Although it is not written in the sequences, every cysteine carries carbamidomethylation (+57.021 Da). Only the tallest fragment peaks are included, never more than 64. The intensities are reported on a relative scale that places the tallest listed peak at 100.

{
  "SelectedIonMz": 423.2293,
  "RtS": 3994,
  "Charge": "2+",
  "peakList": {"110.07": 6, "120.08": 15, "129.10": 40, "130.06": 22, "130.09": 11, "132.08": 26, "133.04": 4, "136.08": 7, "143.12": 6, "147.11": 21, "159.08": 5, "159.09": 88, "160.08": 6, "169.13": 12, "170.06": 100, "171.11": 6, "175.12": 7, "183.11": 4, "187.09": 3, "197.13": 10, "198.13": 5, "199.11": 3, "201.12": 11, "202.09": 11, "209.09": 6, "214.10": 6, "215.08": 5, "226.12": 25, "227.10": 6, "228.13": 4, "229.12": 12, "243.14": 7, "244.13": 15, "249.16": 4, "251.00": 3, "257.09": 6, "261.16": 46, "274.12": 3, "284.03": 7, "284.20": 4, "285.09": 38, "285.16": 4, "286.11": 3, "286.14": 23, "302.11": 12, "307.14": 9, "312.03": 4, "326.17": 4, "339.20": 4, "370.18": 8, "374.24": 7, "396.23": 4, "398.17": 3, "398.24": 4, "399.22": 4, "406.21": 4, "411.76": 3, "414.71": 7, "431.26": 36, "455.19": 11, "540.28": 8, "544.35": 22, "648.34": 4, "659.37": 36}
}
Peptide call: WDIGLNK (99%)
Modified residues: none; Elemental formula: C39H60N10O11; Theoretical neutral mass: 844.4443 Da; Error: -0.3 ppm; Share of listed intensity explained: 46%; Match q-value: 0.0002; From protein: Regulator of nonsense transcripts 1 homolog (UPF1, Q9FJR0); Protein positions: 352-358; Organism: Arabidopsis thaliana; Observed mass: 844.444 Da; Order not shown by the fragments: none
Fragment ions: 129.10 [y1-18], 130.09 [y1-17], 147.11 [y1], 159.09 [imm W], 243.14 [y2-18], 244.13 [y2-17], 261.16 [y2], 274.12 [a2], 284.20 [internal-IGL], 285.16 [internal-GLN], 286.14 [internal-DIG], 302.11 [b2], 374.24 [y3], 398.24 [internal-IGLN], 399.22 [internal-DIGL], 414.71 [prec-17^2], 431.26 [y4], 544.35 [y5], 659.37 [y6]

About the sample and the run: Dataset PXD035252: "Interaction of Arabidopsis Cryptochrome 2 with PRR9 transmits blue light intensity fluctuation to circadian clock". Species: Arabidopsis thaliana. Sample details: genotype: PRR9:PRR9-GFP transgenic; material: seedlings; treatment: blue light 40 µmol m-2 s-1; time: 5 h blue light from ZT0 (ZT5); medium: MS medium with 3% sucrose; extract: GFP-Trap immunoprecipitation of PRR9-GFP, on-bead trypsin digest. Cleavage enzyme: trypsin. How were the spectra acquired? On Orbitrap Fusion Lumos, using HCD.